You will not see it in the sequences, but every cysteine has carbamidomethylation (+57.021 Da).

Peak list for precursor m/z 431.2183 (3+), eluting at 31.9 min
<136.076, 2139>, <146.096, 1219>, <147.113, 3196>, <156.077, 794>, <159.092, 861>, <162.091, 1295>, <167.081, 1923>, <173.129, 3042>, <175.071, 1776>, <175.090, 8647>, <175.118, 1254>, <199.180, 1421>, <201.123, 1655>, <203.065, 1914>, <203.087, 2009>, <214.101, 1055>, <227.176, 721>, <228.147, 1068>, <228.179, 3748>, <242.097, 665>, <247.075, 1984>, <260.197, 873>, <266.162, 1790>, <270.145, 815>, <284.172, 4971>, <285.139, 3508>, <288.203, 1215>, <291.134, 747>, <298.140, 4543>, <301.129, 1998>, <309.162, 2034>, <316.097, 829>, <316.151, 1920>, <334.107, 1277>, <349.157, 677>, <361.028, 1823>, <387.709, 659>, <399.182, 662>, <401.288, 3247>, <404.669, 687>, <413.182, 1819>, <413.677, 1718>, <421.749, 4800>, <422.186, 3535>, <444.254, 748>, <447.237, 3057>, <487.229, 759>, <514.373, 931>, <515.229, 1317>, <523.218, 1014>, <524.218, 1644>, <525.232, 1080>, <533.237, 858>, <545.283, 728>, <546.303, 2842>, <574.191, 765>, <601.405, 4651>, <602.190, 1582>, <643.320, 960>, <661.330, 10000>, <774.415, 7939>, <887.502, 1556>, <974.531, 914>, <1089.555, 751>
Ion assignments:
147.113 y1 +K
284.172 y2 +H
447.237 y3 +Y
546.303 y4 +V
661.330 y5 +D
774.415 y6 +I
387.709 y6++
887.502 y7 +L
444.254 y7++
974.531 y8 +S
1089.555 y9 +D
545.283 y9++
203.087 b2 +AM
266.162 y2-H2O
643.320 y5-H2O
175.090 a2
298.140 int(DSL-H2O)
316.097 int(MDS-H2O)
316.151 int(DSL)
334.107 int(MDS)
515.229 int(DVYH)
136.076 immonium Y
Sequence: AMDSLIDVYHK (confidence 99%)
Molecular formula: C57H90N14O18S; Precursor mass error: +4.1 ppm; Residues the ladder does not order: A1-M2

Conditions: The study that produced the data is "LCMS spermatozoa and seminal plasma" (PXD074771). The sample was sourced from Equus caballus. Experimental condition: material: spermatozoa (semen pellet). The peptides come from proteins digested with trypsin. Instrument: Q Exactive HF; fragmentation: HCD.